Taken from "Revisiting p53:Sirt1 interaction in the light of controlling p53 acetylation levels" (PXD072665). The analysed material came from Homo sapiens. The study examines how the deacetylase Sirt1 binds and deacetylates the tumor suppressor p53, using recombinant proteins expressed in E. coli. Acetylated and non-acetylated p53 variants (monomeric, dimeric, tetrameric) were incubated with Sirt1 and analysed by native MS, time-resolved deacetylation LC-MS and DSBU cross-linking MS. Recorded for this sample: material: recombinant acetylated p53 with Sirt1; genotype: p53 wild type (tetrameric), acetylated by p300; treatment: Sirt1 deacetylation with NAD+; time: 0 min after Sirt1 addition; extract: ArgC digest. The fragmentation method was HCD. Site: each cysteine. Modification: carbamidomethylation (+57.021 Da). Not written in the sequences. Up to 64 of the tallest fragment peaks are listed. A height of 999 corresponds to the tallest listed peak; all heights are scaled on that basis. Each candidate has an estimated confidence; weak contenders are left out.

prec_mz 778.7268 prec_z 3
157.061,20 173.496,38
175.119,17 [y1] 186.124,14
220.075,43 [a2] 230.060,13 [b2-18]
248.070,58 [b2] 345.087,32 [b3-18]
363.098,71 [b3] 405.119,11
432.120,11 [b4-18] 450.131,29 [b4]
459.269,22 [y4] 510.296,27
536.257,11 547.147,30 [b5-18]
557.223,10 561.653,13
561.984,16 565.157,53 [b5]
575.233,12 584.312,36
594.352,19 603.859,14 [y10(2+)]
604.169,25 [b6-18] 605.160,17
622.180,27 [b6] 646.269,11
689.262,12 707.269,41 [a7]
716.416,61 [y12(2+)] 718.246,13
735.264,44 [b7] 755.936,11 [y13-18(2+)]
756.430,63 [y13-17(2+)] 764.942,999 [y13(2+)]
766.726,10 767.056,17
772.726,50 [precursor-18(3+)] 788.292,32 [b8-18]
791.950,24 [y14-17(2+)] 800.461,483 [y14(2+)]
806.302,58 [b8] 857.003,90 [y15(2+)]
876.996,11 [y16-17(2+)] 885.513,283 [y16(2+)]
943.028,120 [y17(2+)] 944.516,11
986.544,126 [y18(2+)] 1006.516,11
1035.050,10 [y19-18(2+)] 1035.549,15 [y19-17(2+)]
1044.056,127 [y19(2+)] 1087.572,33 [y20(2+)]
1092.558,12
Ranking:
1. CSDSDGLAPPQHLIRVEGNLR (99%)
Modifications: only the fixed ones | Molecular formula: C97H160N32O33S | Precursor mass error: +1.7 ppm | Explained intensity: 90% | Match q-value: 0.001 | Source protein: Cellular tumor antigen p53 (TP53, P04637) | Residues: 182-202 | Species: Homo sapiens | Neutral mass: 2333.159 Da | Order taken from the database: P10-Q11, H12-E17, G18-L20